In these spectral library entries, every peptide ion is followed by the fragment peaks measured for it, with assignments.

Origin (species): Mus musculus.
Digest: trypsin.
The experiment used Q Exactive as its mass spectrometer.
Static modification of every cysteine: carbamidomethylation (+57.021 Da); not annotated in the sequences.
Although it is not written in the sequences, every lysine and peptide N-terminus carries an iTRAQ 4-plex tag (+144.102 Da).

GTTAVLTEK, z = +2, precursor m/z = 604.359
145.108:22 <cleaved tag>
174.135:16 <a(1)+>
175.119:12
202.130:24 <b(1)+>
228.183:9
232.140:5
256.129:3
259.152:3
272.159:3 <internal TAV>
272.174:5
275.183:15 <a(2)+>
285.168:4 <b(2)-H2O+>
291.215:99 <y(1)+>
303.178:21 <b(2)+>
313.150:6
316.173:4
331.160:5
342.188:8
358.221:3
360.200:21
368.205:6
376.231:10 <a(3)+>
386.215:24 <b(3)-H2O+>
402.247:15 <y(2)-H2O+>
403.244:7
404.226:30 <b(3)+>
413.226:4
420.257:42 <y(2)+>
430.230:4
431.237:34
447.268:15 <a(4)+>
457.253:37 <b(4)-H2O+>
474.259:3
475.263:100 <b(4)+>
477.279:5
503.295:6 <y(3)-H2O+>
521.305:88 <y(3)+>
530.304:3
546.337:12 <a(5)+>
556.321:6 <b(5)-H2O+>
573.342:9
574.332:72 <b(5)+>
582.348:12
586.352:5
590.363:3
595.356:25 <precursor-H2O++>
616.379:10 <y(4)-H2O+>
633.387:3
634.389:86 <y(4)+>
687.416:20 <b(6)+>
715.449:4 <y(5)-H2O+>
733.458:47 <y(5)+>
740.367:4
770.453:8 <b(7)-H2O+>
788.462:3 <b(7)+>
804.495:31 <y(6)+>
899.497:3 <b(8)-H2O+>
905.543:18 <y(7)+>
917.508:3 <b(8)+>
1006.591:12 <y(8)+>
1019.586:4
1045.601:8
1062.440:4
1063.613:46
How sure: confident, 99%

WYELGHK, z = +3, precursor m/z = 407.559
102.055:10 <immonium E>
110.071:51 <immonium H>
120.081:14
130.065:3
136.076:13 <immonium Y>
145.108:59 <cleaved tag>
145.114:8
156.076:6
159.092:10 <immonium W>
163.119:3
167.093:6 <internal GH-CO>
170.060:3
175.119:10
178.061:3
195.088:7 <internal GH>
197.129:3
205.635:3
213.098:3
214.641:33 <y(2)++>
216.182:4
225.633:5
228.181:5
231.157:4
233.632:4
243.151:10 <y(3)++>
244.141:10
244.177:6
246.192:6
256.166:5
259.152:14
264.183:15
265.118:3 <internal YE-CO>
289.212:4
291.215:100 <y(1)+>
292.178:32
293.114:2 <internal YE>
301.199:5
303.193:3 <a(1)+>
305.128:4
308.172:4 <internal LGH>
310.188:5
322.155:5
330.190:6
331.189:26 <b(1)+>
379.229:5
390.236:2
392.766:3
404.299:6
415.281:3
416.282:3
428.274:16 <y(2)+>
438.285:6
443.271:4
444.277:5
450.256:4
466.258:3 <a(2)+>
468.183:3
485.295:18 <y(3)+>
487.272:3
494.252:14 <b(2)+>
501.279:3
595.300:8 <a(3)+>
598.379:6 <y(4)+>
623.295:28 <b(3)+>
How sure: confident, 99%